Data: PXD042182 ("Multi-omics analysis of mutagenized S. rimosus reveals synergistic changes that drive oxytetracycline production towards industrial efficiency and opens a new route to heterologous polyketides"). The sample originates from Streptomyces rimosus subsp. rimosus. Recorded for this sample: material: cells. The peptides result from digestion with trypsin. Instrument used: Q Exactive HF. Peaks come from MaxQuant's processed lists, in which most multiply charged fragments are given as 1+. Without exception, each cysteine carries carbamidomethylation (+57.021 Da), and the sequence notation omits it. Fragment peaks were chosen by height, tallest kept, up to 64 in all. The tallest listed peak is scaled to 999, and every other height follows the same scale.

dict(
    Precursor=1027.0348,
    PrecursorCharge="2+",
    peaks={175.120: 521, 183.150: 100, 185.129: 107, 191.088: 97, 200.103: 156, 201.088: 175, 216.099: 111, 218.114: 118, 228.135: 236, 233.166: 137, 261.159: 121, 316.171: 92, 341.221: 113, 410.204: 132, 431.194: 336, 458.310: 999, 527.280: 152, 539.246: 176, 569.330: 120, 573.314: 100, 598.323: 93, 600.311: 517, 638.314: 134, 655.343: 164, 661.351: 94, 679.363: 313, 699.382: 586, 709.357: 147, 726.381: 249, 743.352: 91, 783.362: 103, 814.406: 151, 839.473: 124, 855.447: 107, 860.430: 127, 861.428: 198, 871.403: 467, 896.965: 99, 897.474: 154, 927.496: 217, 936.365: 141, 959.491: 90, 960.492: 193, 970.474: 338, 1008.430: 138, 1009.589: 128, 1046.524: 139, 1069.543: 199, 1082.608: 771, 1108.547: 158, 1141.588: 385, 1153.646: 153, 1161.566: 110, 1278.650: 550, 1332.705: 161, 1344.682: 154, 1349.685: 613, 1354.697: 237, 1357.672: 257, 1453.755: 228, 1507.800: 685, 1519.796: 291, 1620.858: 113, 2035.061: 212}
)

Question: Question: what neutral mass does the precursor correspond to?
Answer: The neutral mass is 2052.055 Da, from (m/z − 1.00728) × 2.

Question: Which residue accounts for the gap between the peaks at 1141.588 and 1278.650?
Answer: The residue matching the gap of 137.062 is histidine (H), residue mass 137.059.

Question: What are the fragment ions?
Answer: 175.120 = y1+ +R; 600.311 = y6+; 699.382 = y7+ +V; 814.406 = y8+ +D; 927.496 = y9+ +L; 1141.588 = y11+ +DV; 1278.650 = y12+ +H; 1349.685 = y13+ +A; 1519.796 = y15+ +GI; 1620.858 = y16+ +T; 896.965 = y18++ +TA; 261.159 = b2+ +FI; 1354.697 = b13+; 1453.755 = b14+ +V; 573.314 = b6-H2O+; 233.166 = a2+; 897.474 = y18++ M+1

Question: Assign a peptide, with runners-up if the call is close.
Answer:
1) FITATGIAHDVLDVPAEAGR [99%]

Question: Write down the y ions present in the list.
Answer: y1, y6, y7, y8, y9, y11, y12, y13, y15, y16 and y18.

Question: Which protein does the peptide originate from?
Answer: DNA primase/polymerase bifunctional N-terminal domain-containing protein (SRIMR7_29540, A0ABY3Z9T8), residues 99 to 118.

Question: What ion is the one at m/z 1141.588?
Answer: mz=1141.588; ion=y11+; description=the last 11 residues (DVLDVPAEAGR), charge 1+

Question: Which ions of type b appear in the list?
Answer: b2, b13 and b14.